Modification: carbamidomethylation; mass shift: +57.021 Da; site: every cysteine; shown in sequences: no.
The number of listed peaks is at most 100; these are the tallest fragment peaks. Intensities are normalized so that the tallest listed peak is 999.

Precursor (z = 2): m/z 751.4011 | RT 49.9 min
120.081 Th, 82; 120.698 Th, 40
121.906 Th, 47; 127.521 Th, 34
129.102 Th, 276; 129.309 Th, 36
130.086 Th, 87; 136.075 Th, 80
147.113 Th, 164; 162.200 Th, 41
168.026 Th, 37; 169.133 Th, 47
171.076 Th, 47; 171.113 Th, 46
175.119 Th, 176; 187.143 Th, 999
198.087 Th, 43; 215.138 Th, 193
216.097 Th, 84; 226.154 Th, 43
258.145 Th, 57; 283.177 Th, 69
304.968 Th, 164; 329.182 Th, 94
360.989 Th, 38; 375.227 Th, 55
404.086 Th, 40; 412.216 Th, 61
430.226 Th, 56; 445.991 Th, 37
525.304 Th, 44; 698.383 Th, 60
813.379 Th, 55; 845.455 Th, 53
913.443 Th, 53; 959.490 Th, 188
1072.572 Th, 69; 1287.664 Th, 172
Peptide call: TINTINFHSVVEK (prob. 99%)
Elemental formula: C67H108N18O21
Calculated monoisotopic mass: 1500.7936 Da
From protein: Protein TASOR (Tasor, Q69ZR9)
Stretches of unproven order: T1-I2, H8-V10, V11-E12
Fragment matches: {"147.113": "y1+", "375.227": "y3+", "698.383": "y6+", "845.455": "y7+", "959.490": "y8+", "1072.572": "y9+", "1287.664": "y11+", "215.138": "b2+", "329.182": "b3+", "430.226": "b4+", "129.102": "y1-H2O+", "130.086": "y1-NH3+", "258.145": "y2-H2O+", "412.216": "b4-H2O+", "525.304": "b5-H2O+", "187.143": "a2+", "198.087": "int(NT-H2O)", "216.097": "int(NT)", "120.081": "immonium F"}

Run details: The biological material was derived from Mus musculus. Conditions of this sample: material: male germ cells; fraction: fraction 3. The proteins underwent trypsin digestion. Measured on Q Exactive HF (HCD).